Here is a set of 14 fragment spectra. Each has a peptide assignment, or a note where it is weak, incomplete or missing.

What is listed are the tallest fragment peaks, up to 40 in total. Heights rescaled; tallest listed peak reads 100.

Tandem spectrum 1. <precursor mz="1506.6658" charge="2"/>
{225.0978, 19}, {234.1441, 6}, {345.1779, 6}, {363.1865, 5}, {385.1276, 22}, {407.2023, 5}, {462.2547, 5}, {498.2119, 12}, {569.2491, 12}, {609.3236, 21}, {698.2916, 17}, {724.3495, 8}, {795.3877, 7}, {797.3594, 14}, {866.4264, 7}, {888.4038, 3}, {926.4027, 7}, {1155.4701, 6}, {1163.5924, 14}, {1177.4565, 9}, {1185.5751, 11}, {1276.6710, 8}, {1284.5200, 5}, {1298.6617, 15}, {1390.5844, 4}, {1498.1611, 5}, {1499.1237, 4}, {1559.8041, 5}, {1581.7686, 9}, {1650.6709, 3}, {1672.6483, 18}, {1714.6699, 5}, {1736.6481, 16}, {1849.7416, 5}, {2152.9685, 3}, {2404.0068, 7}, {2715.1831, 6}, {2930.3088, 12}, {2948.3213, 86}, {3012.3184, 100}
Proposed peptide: SHC[Carbamidomethyl]IAEVENDEM[Oxidation]PADLPSLAADFVESK, carrying a sodium ion in place of a proton (+21.982 Da) at an undetermined site (confidence 90%)
From protein: Albumin (ALB, P02768) | Taxon: Homo sapiens
Peak labels:
| m/z | ion |
|---|---|
| 234.1441 | y2 |
| 363.1865 | y3 |
| 462.2547 | y4 |
| 609.3236 | y5 |
| 724.3495 | y6 |
| 795.3877 | y7 |
| 866.4264 | y8 |
| 1163.5924 | y11 |
| 1276.6710 | y12 |
| 1581.7686 | y15 |
| 225.0978 | b2 |
| 385.1276 | b3 |
| 498.2119 | b4 |
| 569.2491 | b5 |
| 698.2916 | b6 |
| 797.3594 | b7 |
| 926.4027 | b8 |
| 1155.4701 | b10 |
| 1284.5200 | b11 |
| 1736.6481 | b15 |
| 1849.7416 | b16 |
| 2404.0068 | b22 |
| 345.1779 | y3-H2O |
| 1672.6483 | b15-CH4SO |
| 2715.1831 | b25-CH4SO |
| 1498.1611 | precursor-NH3^2 |
| 3012.3184 | precursor |

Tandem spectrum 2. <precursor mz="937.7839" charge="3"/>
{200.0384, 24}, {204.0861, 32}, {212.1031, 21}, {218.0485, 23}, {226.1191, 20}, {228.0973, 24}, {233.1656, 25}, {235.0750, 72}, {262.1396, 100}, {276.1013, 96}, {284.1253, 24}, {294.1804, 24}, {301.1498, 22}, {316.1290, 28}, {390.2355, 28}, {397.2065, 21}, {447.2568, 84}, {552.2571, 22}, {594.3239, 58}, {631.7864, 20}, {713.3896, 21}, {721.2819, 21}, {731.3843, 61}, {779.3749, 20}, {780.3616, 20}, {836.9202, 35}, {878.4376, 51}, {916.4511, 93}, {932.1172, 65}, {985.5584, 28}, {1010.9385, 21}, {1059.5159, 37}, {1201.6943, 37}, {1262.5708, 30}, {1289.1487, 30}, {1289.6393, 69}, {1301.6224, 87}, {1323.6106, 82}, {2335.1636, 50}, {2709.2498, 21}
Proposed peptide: SM[Oxidation]GGKEDLIWELLNQAQEHFGKDK with a sodium ion in place of a proton (+21.982 Da); the site is not settled (confidence 40%)
Peak labels:
| m/z | ion |
|---|---|
| 262.1396 | y2 |
| 390.2355 | y3 |
| 447.2568 | y4 |
| 594.3239 | y5 |
| 731.3843 | y6 |
| 1323.6106 | y11 |
| 2335.1636 | y19 |
| 1289.1487 | y22^2 |
| 235.0750 | b2 |
| 721.2819 | b7 |
| 1262.5708 | b11 |
| 631.7864 | b11^2 |
| 228.0973 | b3-CH4SO |
| 916.4511 | precursor-CH4SO^3 |
| 932.1172 | precursor-NH3^3 |
| 301.1498 | internal GKD |
| 316.1290 | internal WE |
| 1289.6393 | y22^2 iso1 |

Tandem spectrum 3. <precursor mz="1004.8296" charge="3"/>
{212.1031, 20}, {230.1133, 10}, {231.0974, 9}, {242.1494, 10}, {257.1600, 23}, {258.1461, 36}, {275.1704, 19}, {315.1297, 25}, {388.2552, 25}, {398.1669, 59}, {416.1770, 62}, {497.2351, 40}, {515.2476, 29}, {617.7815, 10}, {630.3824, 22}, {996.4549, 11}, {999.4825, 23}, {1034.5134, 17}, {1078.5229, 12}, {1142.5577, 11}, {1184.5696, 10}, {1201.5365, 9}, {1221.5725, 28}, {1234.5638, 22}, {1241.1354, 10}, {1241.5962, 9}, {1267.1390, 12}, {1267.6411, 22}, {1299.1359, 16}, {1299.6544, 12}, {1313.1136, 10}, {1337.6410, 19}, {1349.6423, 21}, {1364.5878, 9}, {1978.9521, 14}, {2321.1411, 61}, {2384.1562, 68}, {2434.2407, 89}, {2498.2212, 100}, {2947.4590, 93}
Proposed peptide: ADQTVLTEDEKKELENLAAM[Oxidation]DLELQK, carrying a sodium ion in place of a proton (+21.982 Da) at an undetermined site (confidence 40%)
Peak labels:
| m/z | ion |
|---|---|
| 275.1704 | y2 |
| 388.2552 | y3 |
| 630.3824 | y5 |
| 1034.5134 | y9 |
| 1142.5577 | y19^2 |
| 2498.2212 | y21 |
| 1299.1359 | y22^2 |
| 315.1297 | b3 |
| 416.1770 | b4 |
| 515.2476 | b5 |
| 1978.9521 | b17 |
| 1313.1136 | b23^2 |
| 257.1600 | y2-H2O |
| 258.1461 | y2-NH3 |
| 2321.1411 | y20-CH4SO |
| 1184.5696 | y20-NH3^2 |
| 2434.2407 | y21-CH4SO |
| 398.1669 | b4-H2O |
| 497.2351 | b5-H2O |
| 1234.5638 | b11-H2O |
| 617.7815 | b11-H2O^2 |
| 212.1031 | internal QT-H2O |
| 230.1133 | internal QT |
| 242.1494 | internal LQ |

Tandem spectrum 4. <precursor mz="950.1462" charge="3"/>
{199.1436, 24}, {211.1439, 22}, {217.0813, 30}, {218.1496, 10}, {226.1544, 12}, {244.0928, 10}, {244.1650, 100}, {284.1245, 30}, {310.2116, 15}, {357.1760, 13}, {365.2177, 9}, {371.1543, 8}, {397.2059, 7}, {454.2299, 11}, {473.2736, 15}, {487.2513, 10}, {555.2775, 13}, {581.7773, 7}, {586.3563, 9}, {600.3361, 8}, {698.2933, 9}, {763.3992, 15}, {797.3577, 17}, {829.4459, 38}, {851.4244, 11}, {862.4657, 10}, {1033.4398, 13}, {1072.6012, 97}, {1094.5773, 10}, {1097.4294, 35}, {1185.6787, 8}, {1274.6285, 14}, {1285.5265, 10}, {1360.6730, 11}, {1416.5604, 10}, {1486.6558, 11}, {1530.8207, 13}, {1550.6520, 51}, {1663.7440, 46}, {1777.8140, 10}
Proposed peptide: VVSM[Oxidation]DENFHPLNELIPLVYIQDPK + a sodium ion in place of a proton (+21.982 Da) (site open) (confidence 40%)
Peak labels:
| m/z | ion |
|---|---|
| 244.1650 | y2 |
| 487.2513 | y4 |
| 600.3361 | y5 |
| 763.3992 | y6 |
| 862.4657 | y7 |
| 1072.6012 | y9 |
| 1185.6787 | y10 |
| 199.1436 | b2 |
| 1097.4294 | b9 |
| 1550.6520 | b13 |
| 1663.7440 | b14 |
| 226.1544 | y2-H2O |
| 1486.6558 | b13-CH4SO |
| 211.1439 | internal PL |
| 244.0928 | internal EN |
| 310.2116 | internal PLV |
| 357.1760 | internal LNE |
| 454.2299 | internal PLNE |
| 473.2736 | internal PLVY |
| 586.3563 | internal PLVYI |

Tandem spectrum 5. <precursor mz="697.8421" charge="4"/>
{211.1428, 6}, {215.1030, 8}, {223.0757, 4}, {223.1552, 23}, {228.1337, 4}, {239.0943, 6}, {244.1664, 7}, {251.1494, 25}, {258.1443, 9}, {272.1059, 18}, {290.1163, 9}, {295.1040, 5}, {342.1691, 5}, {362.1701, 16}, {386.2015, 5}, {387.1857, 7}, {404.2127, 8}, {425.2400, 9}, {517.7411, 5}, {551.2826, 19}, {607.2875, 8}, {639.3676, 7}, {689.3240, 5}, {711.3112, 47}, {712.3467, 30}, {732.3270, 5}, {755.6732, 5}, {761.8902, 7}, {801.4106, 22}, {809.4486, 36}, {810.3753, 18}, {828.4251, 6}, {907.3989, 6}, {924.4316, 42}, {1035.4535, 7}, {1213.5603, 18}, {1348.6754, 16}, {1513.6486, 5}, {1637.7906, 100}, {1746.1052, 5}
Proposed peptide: C[Carbamidomethyl]KPVN[Deamidated]TFVHEPLVDVQNVC[Carbamidomethyl]FQEK (confidence 75%)
Peak labels:
| m/z | ion |
|---|---|
| 404.2127 | y3 |
| 551.2826 | y4 |
| 711.3112 | y5 |
| 810.3753 | y6 |
| 924.4316 | y7 |
| 1213.5603 | b10 |
| 607.2875 | b10^2 |
| 712.3467 | b12^2 |
| 761.8902 | b13^2 |
| 1637.7906 | b14 |
| 258.1443 | y2-H2O |
| 386.2015 | y3-H2O |
| 387.1857 | y3-NH3 |
| 907.3989 | y7-NH3 |
| 1035.4535 | y8-NH3 |
| 517.7411 | y8-H2O^2 |
| 272.1059 | b2-NH3 |
| 342.1691 | b6-H2O^2 |
| 211.1428 | internal PL |
| 215.1030 | internal VN[Deamidated] |
| 228.1337 | internal VQ |
| 425.2400 | internal PLVD |

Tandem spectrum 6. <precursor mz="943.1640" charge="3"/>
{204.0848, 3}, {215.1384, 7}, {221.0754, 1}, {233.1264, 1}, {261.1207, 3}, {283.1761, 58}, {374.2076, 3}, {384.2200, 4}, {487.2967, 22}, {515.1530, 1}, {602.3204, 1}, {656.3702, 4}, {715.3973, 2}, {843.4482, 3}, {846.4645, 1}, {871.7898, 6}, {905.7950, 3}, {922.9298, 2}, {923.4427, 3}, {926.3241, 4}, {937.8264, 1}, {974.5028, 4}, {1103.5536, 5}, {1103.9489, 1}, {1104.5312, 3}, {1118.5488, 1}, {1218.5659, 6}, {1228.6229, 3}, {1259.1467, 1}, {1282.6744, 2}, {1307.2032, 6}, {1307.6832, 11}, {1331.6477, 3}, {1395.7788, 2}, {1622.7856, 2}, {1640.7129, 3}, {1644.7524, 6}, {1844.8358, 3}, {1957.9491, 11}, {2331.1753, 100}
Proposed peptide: no reliable match

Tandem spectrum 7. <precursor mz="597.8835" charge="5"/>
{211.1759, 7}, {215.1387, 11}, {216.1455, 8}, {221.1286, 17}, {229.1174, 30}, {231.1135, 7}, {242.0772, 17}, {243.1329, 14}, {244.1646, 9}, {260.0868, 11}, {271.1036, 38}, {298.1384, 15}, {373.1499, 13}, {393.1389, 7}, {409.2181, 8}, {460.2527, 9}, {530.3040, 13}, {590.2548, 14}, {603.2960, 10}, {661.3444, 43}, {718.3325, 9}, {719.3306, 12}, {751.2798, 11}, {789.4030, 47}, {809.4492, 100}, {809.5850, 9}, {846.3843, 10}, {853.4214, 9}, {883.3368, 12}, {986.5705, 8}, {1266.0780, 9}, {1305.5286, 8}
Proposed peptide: IDSLLENDRQQTHMLDVMQDH[Carbamidomethyl]FSR (confidence 40%)
Peak labels:
| m/z | ion |
|---|---|
| 409.2181 | y3 |
| 603.2960 | y4 |
| 718.3325 | y5 |
| 846.3843 | y6 |
| 229.1174 | b2 |
| 298.1384 | b3-H2O |

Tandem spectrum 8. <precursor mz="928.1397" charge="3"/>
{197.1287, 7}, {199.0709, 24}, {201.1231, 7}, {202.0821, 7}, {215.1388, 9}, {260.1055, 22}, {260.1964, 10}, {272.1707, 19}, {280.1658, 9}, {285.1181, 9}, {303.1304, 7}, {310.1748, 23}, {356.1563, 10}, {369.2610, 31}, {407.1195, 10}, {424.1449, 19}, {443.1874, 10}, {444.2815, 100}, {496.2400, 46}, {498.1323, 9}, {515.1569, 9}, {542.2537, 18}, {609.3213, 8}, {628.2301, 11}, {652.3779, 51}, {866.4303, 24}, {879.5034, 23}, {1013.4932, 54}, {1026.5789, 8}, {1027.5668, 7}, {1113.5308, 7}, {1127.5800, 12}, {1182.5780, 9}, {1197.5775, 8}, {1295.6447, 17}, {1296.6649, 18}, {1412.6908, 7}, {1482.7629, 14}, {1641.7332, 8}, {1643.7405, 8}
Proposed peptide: LVRPADINFLAC[Carbamidomethyl]VMEC[Carbamidomethyl]EGKLPSLK with a sodium ion in place of a proton (+21.982 Da); the site is not settled (confidence 40%)
Peak labels:
| m/z | ion |
|---|---|
| 260.1964 | y2 |
| 444.2815 | y4 |
| 1182.5780 | y10 |
| 1412.6908 | y12 |
| 1643.7405 | y14 |
| 369.2610 | b3 |
| 652.3779 | b6 |
| 879.5034 | b8 |
| 1026.5789 | b9 |
| 1113.5308 | b19^2 |

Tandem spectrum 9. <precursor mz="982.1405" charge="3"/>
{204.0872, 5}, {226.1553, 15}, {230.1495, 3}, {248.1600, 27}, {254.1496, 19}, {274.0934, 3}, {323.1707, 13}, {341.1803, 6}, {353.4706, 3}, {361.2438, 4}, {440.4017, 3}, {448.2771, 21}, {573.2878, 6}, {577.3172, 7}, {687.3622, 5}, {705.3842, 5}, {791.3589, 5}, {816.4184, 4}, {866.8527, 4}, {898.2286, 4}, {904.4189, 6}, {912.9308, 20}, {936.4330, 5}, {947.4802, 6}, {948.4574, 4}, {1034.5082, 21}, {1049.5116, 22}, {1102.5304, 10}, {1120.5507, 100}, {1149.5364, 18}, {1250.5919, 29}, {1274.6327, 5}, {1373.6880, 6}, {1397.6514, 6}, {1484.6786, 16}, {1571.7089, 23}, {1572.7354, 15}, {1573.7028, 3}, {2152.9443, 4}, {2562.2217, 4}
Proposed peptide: KLSEN[Deamidated]TDFLAPGVSSFTDSNQQESITK (confidence 95%)
From protein: SPARC-like protein 1 (SPARCL1, Q14515) | Taxon: Homo sapiens | Residues the ladder does not order: K1-N5, T6-F8, P11-G12, N20-Q21, T26-K27
Peak labels:
| m/z | ion |
|---|---|
| 248.1600 | y2 |
| 361.2438 | y3 |
| 448.2771 | y4 |
| 577.3172 | y5 |
| 705.3842 | y6 |
| 947.4802 | y8 |
| 1034.5082 | y9 |
| 1149.5364 | y10 |
| 1250.5919 | y11 |
| 1397.6514 | y12 |
| 1484.6786 | y13 |
| 1571.7089 | y14 |
| 912.9308 | y17^2 |
| 948.4574 | y18^2 |
| 573.2878 | b5 |
| 936.4330 | b8 |
| 1049.5116 | b9 |
| 1120.5507 | b10 |
| 1274.6327 | b12 |
| 1373.6880 | b13 |
| 230.1495 | y2-H2O |
| 816.4184 | y7-NH3 |
| 904.4189 | y17-NH3^2 |
| 1102.5304 | b10-H2O |
| 254.1496 | internal PGV |
| 341.1803 | internal PGVS |

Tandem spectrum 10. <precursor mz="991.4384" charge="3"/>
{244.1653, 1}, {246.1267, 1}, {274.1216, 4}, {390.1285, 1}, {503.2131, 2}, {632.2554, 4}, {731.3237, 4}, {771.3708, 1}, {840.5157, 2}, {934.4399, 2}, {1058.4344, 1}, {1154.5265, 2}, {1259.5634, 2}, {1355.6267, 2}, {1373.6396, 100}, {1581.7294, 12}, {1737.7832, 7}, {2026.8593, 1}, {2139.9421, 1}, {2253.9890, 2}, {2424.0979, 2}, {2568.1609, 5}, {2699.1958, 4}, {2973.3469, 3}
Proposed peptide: LC[Carbamidomethyl]MGSGLNLC[Carbamidomethyl]EPN[Deamidated]NKEGYYGYTGAFR (confidence 45%); or LC[Carbamidomethyl]MGSGLNLC[Carbamidomethyl]EPNN[Deamidated]KEGYYGYTGAFR (confidence 45%)
Same sequence; the site is what is uncertain.
From protein: Serotransferrin (TF, P02787) | Taxon: Homo sapiens
Peak labels, assuming the first:
| m/z | ion |
|---|---|
| 771.3708 | y7 |
| 934.4399 | y8 |
| 1154.5265 | y10 |
| 1737.7832 | y15 |
| 2026.8593 | y17 |
| 2139.9421 | y18 |
| 2253.9890 | y19 |
| 2424.0979 | y21 |
| 2568.1609 | y23 |
| 2699.1958 | y24 |
| 274.1216 | b2 |
| 246.1267 | a2 |

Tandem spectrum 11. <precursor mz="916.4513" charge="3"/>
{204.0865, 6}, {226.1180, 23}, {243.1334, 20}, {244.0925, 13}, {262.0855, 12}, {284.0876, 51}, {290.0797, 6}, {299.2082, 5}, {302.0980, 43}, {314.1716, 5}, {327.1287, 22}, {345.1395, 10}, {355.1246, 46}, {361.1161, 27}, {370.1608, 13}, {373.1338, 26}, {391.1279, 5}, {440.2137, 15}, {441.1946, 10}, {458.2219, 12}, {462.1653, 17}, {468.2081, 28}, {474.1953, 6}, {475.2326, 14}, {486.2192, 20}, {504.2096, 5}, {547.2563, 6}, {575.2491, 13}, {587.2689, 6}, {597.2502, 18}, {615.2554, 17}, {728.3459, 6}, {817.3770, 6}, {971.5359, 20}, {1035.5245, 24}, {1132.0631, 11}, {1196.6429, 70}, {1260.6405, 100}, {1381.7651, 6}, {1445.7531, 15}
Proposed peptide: EGDALELTC[Carbamidomethyl]EAIGKPQPVM[Oxidation]VTW[Dioxidation]VR (confidence 30%)
Peak labels:
| m/z | ion |
|---|---|
| 1035.5245 | y8 |
| 1260.6405 | y10 |
| 1445.7531 | y12 |
| 302.0980 | b3 |
| 373.1338 | b4 |
| 486.2192 | b5 |
| 615.2554 | b6 |
| 728.3459 | b7 |
| 475.2326 | y3-NH3 |
| 971.5359 | y8-CH4SO |
| 1196.6429 | y10-CH4SO |
| 1381.7651 | y12-CH4SO |
| 284.0876 | b3-H2O |
| 355.1246 | b4-H2O |
| 468.2081 | b5-H2O |
| 597.2502 | b6-H2O |
| 345.1395 | a4 |
| 458.2219 | a5 |
| 587.2689 | a6 |
| 226.1180 | internal PQ |
| 243.1334 | internal LE |
| 244.0925 | internal GDA |
| 262.0855 | internal TC[Carbamidomethyl] |
| 290.0797 | internal C[Carbamidomethyl]E |
| 299.2082 | internal IGK |
| 314.1716 | internal ALE |
| 361.1161 | internal C[Carbamidomethyl]EA |
| 391.1279 | internal TC[Carbamidomethyl]E |
| 462.1653 | internal TC[Carbamidomethyl]EA |
| 504.2096 | internal ELTC[Carbamidomethyl] |

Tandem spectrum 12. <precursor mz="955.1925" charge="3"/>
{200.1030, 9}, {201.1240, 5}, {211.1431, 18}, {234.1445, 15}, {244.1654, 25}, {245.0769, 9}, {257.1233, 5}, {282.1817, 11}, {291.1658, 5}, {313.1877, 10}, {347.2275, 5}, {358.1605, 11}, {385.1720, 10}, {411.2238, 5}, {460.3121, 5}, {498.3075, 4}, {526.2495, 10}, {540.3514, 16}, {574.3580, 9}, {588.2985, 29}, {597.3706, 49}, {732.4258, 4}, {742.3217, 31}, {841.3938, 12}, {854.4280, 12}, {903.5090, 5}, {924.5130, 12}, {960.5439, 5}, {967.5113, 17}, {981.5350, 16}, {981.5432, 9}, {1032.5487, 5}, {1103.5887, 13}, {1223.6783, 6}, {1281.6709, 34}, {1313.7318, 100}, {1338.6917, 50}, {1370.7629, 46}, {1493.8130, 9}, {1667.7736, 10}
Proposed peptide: none found

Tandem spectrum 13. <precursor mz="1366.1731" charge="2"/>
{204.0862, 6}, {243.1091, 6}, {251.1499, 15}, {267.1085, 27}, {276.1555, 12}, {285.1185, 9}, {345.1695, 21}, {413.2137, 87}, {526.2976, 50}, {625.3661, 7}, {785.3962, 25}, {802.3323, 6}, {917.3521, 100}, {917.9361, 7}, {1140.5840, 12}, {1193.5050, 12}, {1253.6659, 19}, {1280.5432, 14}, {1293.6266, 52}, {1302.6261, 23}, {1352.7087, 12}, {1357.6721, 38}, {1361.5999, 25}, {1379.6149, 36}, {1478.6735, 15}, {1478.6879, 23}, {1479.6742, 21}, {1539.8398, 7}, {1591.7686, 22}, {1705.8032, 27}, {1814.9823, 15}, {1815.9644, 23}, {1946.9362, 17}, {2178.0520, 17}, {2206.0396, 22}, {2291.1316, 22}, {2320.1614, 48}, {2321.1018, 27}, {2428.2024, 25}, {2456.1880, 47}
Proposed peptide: [Carbamidomethyl]-RMPC[Carbamidomethyl]AEDYLSVVLNQLC[Carbamidomethyl]VLHEK (confidence 55%); or RM[Carbamidomethyl]PC[Carbamidomethyl]AEDYLSVVLNQLC[Carbamidomethyl]VLHEK (confidence 10%)
Same sequence; the site is what is uncertain.
Peak labels, assuming the first:
| m/z | ion |
|---|---|
| 276.1555 | y2 |
| 413.2137 | y3 |
| 526.2976 | y4 |
| 625.3661 | y5 |
| 785.3962 | y6 |
| 1140.5840 | y9 |
| 1253.6659 | y10 |
| 1814.9823 | y15 |
| 345.1695 | b2 |
| 802.3323 | b6 |
| 917.3521 | b7 |
| 1193.5050 | b9 |
| 1280.5432 | b10 |
| 1379.6149 | b11 |
| 1478.6735 | b12 |
| 1591.7686 | b13 |
| 1705.8032 | b14 |
| 1946.9362 | b16 |
| 2206.0396 | b18 |
| 2456.1880 | b20 |
| 1361.5999 | b11-H2O |
| 2178.0520 | a18 |
| 2428.2024 | a20 |
| 243.1091 | internal NQ |
| 251.1499 | internal LH |
| 267.1085 | internal HE |
| 1479.6742 | b12 iso1 |

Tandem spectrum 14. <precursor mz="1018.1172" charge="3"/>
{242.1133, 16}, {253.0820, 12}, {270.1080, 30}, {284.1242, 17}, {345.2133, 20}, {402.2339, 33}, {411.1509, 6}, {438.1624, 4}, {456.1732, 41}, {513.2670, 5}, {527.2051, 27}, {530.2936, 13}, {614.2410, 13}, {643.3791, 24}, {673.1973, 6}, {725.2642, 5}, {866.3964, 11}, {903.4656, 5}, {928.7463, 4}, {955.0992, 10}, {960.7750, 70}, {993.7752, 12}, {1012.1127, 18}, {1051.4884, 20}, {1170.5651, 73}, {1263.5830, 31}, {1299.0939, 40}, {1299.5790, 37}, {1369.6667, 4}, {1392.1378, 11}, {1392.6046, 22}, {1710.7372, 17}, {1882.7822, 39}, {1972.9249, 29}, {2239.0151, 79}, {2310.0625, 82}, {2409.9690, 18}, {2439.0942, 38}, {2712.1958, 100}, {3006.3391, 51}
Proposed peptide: [Carbamidomethyl]-DPADASEAHESSSRGEAGAPGEEDIQGPTK (confidence 55%); or D[Carbamidomethyl]PADASEAHESSSRGEAGAPGEEDIQGPTK (confidence 10%)
Same sequence; the site is what is uncertain.
Peak labels, assuming the first:
| m/z | ion |
|---|---|
| 345.2133 | y3 |
| 402.2339 | y4 |
| 530.2936 | y5 |
| 643.3791 | y6 |
| 1170.5651 | y11 |
| 1369.6667 | y14 |
| 1972.9249 | y20 |
| 1051.4884 | y21^2 |
| 2239.0151 | y22 |
| 2310.0625 | y23 |
| 2439.0942 | y24 |
| 1263.5830 | y25^2 |
| 1299.0939 | y26^2 |
| 2712.1958 | y27 |
| 1392.1378 | y28^2 |
| 960.7750 | y29^3 |
| 270.1080 | b2 |
| 456.1732 | b4 |
| 527.2051 | b5 |
| 614.2410 | b6 |
| 1882.7822 | b19 |
| 2409.9690 | b24 |
| 513.2670 | y5-NH3 |
| 438.1624 | b4-H2O |
| 242.1133 | a2 |
| 1012.1127 | precursor-H2O^3 |
| 284.1242 | internal PAD |

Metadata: Sample: Homo sapiens. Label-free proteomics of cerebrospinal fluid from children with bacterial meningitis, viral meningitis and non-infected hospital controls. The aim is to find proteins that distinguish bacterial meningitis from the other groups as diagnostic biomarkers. Proteolysis was carried out with trypsin. The experiment used Q Exactive as its mass spectrometer. Where isotope peaks gave a fragment's charge, it was converted to its singly charged m/z.